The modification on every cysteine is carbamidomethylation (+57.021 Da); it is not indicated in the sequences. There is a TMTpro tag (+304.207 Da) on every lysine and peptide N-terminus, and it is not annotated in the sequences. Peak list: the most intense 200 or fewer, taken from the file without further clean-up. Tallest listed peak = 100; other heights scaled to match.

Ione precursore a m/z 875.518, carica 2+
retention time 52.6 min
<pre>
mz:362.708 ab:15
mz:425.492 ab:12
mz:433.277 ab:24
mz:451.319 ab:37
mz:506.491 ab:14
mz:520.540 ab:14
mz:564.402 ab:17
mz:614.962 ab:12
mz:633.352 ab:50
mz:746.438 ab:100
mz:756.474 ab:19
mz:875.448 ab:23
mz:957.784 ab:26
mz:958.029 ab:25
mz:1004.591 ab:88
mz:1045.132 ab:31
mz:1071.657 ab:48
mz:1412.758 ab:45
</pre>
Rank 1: QEAIPDEVIK, confident
Modifications: only the fixed ones
Monoisotopic mass: 1749.0169 Da
Intensity explained: 53%
Cleavages seen: 5 of 9
Protein match: Insulin-degrading enzyme (IDE, P14735)
Organism: Homo sapiens
Interpreted peaks: 433.28: b1, 451.32: y1, 564.40: y2, 633.35: b3, 746.44: b4, 1004.59: y6

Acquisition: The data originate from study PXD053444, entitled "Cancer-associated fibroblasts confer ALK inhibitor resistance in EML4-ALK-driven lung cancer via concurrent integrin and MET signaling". This one is from Homo sapiens. Sample conditions: run type: fraction series; extract: whole proteome (no phospho-enrichment); tmt channels: vehicle (DMSO) or ALK inhibitor (AL1), monoculture or coculture with fibroblasts, 4 replicates each; fraction: 08. Digestion protease: trypsin. The mass spectrometer was Q Exactive.